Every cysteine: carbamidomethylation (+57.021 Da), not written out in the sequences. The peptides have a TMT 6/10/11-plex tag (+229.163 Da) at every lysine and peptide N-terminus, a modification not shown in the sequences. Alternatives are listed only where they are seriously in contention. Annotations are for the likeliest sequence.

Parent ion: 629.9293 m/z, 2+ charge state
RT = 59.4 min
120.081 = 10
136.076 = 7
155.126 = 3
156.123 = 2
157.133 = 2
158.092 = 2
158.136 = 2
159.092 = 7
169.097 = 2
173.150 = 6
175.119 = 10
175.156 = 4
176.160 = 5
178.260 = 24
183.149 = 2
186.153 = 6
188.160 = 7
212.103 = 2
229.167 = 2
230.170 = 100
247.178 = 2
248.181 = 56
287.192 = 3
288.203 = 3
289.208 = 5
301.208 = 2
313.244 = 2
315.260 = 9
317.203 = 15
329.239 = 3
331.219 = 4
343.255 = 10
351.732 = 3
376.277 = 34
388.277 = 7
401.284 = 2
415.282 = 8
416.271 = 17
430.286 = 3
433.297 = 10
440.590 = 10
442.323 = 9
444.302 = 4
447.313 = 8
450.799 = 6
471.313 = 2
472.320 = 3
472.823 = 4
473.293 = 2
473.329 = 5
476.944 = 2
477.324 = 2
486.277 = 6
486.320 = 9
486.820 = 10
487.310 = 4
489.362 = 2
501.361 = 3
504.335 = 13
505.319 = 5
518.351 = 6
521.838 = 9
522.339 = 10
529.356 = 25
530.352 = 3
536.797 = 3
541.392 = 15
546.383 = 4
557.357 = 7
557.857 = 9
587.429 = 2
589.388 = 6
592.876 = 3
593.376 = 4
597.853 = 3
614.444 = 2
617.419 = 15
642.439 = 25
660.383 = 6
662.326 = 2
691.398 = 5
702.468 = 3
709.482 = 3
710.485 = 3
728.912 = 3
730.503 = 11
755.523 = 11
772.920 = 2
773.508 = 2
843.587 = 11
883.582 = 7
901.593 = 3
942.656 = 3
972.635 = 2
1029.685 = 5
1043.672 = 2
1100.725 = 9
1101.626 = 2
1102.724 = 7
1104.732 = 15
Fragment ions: 230.170 tag ion; 376.277 y1; 642.439 b4; 529.356 b3; 416.271 b2; 617.419 y3; 317.203 b1; 504.335 y2; 755.523 b5; 730.503 y4; 843.587 y5; 883.582 b6; 388.277 a2; 289.208 a1; 487.310 y2-NH3; 942.656 y6; 501.361 a3; 614.444 a4
Assignment: SVLLLQK (high)
Modified residues: only the fixed ones
Calculated monoisotopic mass: 1257.8426 Da
Precursor mass error: +1.1 ppm
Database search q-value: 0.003
Stretches of unproven order: none

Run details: Organism of origin: Cricetulus griseus. The proteins were cleaved with trypsin. Spectra from Orbitrap Fusion Lumos, fragmentation method HCD.